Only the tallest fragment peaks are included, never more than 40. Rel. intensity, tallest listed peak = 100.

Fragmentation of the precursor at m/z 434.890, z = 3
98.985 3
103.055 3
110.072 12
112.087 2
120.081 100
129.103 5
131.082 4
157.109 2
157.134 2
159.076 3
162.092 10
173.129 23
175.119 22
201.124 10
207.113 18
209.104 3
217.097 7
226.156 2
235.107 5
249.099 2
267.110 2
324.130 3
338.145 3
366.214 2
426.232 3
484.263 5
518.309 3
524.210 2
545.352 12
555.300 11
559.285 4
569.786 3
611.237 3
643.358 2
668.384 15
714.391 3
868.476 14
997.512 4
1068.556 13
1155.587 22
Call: FSAEHADLTRR
Estimated confidence: very strong
Lower-ranked matches: none close
Modified residues: none; Formula: C55H87N19O18; Share of listed intensity explained: 73%; Bonds covered: 7 of 10; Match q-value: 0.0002; Taxon: Verticillium dahliae; Stretches of unproven order: A6-D7, L8-R10
Peak assignments: H immonium at 110.07, R-17 immonium at 112.09, F immonium at 120.08, int(SA-28) at 131.08, y1-18 at 157.11, int(SA) at 159.08, y1 at 175.12, a2 at 207.11, int(HA) at 209.10, b2-18 at 217.10, b2 at 235.11, int(EH-18) at 249.10, int(EH) at 267.11, int(HAD) at 324.13, int(AEH) at 338.15, y6^2 at 366.21, y7-17^2 at 426.23, y4 at 545.35, y10-17^2 at 569.79, y5-17 at 643.36, y6-17 at 714.39, y7 at 868.48, y8 at 997.51, y9 at 1068.56, y10 at 1155.59

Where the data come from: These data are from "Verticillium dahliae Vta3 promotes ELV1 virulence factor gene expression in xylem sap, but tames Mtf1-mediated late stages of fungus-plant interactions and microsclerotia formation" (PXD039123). The biological source of the sample is Verticillium dahliae JR2. Recorded for this sample: strain: JR2; material: mycelium; medium: potato dextrose medium; time: 5 days growth; extract: GFP-Trap pull-down eluate. For digestion, trypsin was used. Acquired on Q Exactive HF. Fragment peaks have been charge-reduced to 1+ wherever their charge could be determined.